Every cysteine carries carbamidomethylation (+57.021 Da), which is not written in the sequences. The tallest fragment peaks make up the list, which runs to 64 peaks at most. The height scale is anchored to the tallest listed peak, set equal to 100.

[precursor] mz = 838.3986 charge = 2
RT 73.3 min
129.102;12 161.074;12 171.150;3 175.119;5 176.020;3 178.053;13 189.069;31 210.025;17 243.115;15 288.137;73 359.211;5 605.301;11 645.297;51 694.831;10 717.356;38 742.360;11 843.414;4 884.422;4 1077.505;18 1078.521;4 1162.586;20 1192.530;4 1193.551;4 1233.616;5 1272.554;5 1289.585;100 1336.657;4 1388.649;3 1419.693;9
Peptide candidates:
1. GMVVPDSFTHGSSAQR - secure
PTMs: none | Formula: C70H110N22O24S | Calculated mass: 1674.7784 Da | Share of listed intensity explained: 68% | Measured neutral mass: 1674.783 Da | Order not shown by the fragments: G1-M2, S7-F8, G11-Q15
Labelled peaks:
a(2)	161.07
y(1)	175.12
b(2)	189.07
b(3)	288.14
y(6)	605.30
y(12)²⁺	645.30
y(13)²⁺	694.83
y(7)	742.36
y(8)	843.41
y(10)	1077.51
y(11)	1192.53
y(12)-NH3	1272.55
y(12)	1289.59
y(13)	1388.65

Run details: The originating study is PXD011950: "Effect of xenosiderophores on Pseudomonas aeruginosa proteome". Sample organism: Pseudomonas aeruginosa PAO1. The study asks how Pseudomonas aeruginosa changes its proteome when it senses siderophores made by other microbes (xenosiderophores). PAO1 was grown under iron starvation with or without different xenosiderophores, and cell lysates were analysed by shotgun proteomics in biological triplicates. Experimental condition: strain: PAO1; material: cell lysate; medium: iron-starvation medium. Peptides were generated by digestion with trypsin. The instrument was Q Exactive.